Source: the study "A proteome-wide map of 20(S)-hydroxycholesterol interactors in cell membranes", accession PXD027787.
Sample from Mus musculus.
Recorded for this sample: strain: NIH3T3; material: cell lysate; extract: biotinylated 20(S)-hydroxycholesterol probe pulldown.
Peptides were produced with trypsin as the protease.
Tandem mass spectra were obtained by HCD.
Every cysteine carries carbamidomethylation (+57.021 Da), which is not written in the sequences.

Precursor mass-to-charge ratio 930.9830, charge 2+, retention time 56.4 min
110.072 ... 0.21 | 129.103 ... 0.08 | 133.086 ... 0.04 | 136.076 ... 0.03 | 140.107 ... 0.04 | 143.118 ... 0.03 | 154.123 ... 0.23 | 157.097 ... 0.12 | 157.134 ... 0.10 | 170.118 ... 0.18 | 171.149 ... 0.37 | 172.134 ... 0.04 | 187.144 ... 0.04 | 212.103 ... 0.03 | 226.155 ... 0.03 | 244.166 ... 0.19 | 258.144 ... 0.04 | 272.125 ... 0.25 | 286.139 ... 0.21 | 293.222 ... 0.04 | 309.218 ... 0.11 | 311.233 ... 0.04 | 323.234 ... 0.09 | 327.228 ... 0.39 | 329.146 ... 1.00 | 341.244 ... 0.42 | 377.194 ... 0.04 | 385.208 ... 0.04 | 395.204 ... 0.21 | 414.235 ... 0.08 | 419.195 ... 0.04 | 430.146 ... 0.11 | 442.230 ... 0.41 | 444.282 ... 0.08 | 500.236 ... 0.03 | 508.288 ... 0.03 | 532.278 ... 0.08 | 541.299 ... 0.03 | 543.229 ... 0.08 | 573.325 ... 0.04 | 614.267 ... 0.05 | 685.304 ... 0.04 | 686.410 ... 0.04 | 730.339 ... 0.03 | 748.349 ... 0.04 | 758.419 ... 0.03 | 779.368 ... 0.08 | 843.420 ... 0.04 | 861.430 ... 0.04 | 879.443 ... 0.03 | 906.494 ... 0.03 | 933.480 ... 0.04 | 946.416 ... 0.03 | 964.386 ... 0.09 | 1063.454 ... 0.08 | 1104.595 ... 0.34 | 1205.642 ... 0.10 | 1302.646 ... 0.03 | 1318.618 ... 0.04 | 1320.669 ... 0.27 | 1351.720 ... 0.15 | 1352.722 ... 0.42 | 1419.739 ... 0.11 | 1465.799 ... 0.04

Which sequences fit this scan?
[Carbamyl]-LDGLVDTPTGYIESLPK, probability 0.90

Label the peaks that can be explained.
m/z 129.103: a(1)
m/z 136.076: imm Y
m/z 157.097: b(1)
m/z 226.155: y(2)-H2O
m/z 244.166: y(2)
m/z 272.125: b(2)
m/z 286.139: internal DGL
m/z 329.146: b(3)
m/z 385.208: internal DGLV
m/z 414.235: a(4)
m/z 419.195: internal PTGY
m/z 442.230: b(4)
m/z 444.282: y(4)
m/z 532.278: internal PTGYI
m/z 541.299: b(5)
m/z 573.325: y(5)
m/z 686.410: y(6)
m/z 906.494: y(8)
m/z 1104.595: y(10)
m/z 1205.642: y(11)
m/z 1320.669: y(12)
m/z 1419.739: y(13)